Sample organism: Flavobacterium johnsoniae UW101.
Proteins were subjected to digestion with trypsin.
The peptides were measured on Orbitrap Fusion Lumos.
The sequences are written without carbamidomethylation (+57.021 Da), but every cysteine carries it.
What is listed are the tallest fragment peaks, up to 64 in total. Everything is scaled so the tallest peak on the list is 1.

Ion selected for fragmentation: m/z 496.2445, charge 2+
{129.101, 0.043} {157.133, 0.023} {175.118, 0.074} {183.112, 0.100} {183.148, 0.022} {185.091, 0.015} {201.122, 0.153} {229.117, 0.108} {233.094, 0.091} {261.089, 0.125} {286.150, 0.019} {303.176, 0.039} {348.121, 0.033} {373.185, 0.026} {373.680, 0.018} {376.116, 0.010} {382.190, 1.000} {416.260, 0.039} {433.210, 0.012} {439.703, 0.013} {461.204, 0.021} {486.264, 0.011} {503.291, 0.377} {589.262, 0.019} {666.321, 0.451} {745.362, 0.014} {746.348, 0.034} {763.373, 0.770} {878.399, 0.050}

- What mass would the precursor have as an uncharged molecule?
  The value is 990.474 Da, the product of (m/z − 1.00728) and 2.

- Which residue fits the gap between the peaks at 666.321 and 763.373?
  The step is 97.052; proline (P) has residue mass 97.053 and matches it.

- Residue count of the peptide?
  Peptide length = 8 residues.

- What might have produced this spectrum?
  1. LDPM[Dioxidation]SLQR | 0.90

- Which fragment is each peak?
  382.190  y6 2+
763.373  y6
666.321  y5
503.291  y4
201.122  a2
261.089  int PM[Dioxidation]
229.117  b2
233.094  int PM[Dioxidation]-CO
175.118  y1
878.399  y7
303.176  y2
416.260  y3
746.348  y6-NH3
348.121  int PM[Dioxidation]S
373.185  y6-H2O 2+
461.204  int PM[Dioxidation]SL
589.262  int PM[Dioxidation]SLQ
286.150  y2-NH3
373.680  y6-NH3 2+
745.362  y6-H2O
439.703  y7 2+
486.264  y4-NH3
376.116  int DPM[Dioxidation]

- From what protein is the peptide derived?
  Chaperone protein DnaK (dnaK, A5FGL1), residues 248 to 255.

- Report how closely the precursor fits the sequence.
  Error in ppm: -6.0 (calculated m/z 496.2475).

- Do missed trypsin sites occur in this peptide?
  No.